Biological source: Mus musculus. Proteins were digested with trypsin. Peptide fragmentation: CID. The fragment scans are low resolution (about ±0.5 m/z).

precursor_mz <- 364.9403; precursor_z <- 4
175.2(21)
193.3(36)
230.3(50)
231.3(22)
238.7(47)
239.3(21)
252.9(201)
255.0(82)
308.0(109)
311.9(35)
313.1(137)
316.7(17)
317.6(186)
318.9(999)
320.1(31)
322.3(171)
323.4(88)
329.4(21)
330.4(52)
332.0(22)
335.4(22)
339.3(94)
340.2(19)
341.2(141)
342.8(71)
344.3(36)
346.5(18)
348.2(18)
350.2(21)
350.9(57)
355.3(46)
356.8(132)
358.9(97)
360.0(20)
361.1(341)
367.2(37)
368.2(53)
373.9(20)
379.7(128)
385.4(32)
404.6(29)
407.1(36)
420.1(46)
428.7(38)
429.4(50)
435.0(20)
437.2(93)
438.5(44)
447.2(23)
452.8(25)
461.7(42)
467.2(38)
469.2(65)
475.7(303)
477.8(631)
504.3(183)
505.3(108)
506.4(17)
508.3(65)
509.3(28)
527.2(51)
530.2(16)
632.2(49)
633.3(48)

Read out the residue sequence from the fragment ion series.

Precursor at m/z 364.9403 and 4+, hence neutral mass 1455.732 Da.

Here is the y series, read from the C-terminus and starting from water plus a proton (19.018):
y1 175.2: +156.2 = R
y2 322.3: +147.1 = F
y3 437.2: +114.9 = D
y4 508.3: +71.1 = A
Delta (MH+ - last y): 948.4 = an unresolved gap

b series, read from the N-terminus, starting from a proton (1.007):
b1 367.2: +366.2 = H with the terminal +229.16
b2 504.3: +137.1 = H

Between the cleavages of b 504.3 and y 508.3, by the precursor mass: 445.1 = an unresolved gap

The steps fix [+229.1629]-HH(445.1 Da)ADFR, where a mass stands for residues that they leave open.

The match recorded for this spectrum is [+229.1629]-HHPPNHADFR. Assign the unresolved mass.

PPNH weighs 445.207, for the gap of 445.1.
Peptide mass: 1455.732 Da (calculated).

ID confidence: 99%
Peak annotations: 318.9: y8+++ | 475.7: b6++ | 252.9: b2++ | 317.6: b6+++ | 504.3: b2 | 322.3: y2 | 339.3: a1 | 437.2: y3 | 255.0: y4++ | 508.3: y4 | 367.2: b1 | 509.3: y4 M+1 | 175.2: y1